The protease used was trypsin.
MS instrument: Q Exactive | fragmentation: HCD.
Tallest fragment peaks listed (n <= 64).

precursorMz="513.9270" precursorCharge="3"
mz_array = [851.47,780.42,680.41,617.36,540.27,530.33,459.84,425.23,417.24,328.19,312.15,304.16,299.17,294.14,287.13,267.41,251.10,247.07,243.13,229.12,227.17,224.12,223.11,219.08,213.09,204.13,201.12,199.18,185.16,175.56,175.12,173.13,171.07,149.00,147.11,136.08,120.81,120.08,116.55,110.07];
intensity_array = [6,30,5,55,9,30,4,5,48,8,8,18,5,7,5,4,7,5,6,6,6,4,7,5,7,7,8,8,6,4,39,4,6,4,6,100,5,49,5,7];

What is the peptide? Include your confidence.
ETVIDMAYSLIER, 99%

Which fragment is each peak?
136.08 Y immonium
173.13 internal TV-CO
175.12 y1
199.18 internal LI-CO
201.12 internal TV
213.09 b2-H2O
219.08 internal DM-CO
223.11 internal YS-CO
227.17 internal LI
229.12 internal ID
243.13 internal IE
247.07 internal DM
251.10 internal YS
287.13 y2-NH3
304.16 y2
312.15 b3-H2O
328.19 internal VID
417.24 y3
425.23 b4-H2O
530.33 y4
540.27 b5-H2O
617.36 y5
780.42 y6
851.47 y7

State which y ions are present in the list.
y1, y2, y3, y4, y5, y6 and y7.

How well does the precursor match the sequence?
From the calculated m/z, 513.9290, an error of -3.8 ppm follows.

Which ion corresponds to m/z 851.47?
m/z 851.47 = y7; the last 7 residues (AYSLIER), charge 1+.

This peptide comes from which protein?
NAD-dependent epimerase/dehydratase domain-containing protein (TRIADDRAFT_31673, B3S9S2, Trichoplax adhaerens), residues 331 to 343 (other genes whose proteins hold it: 1).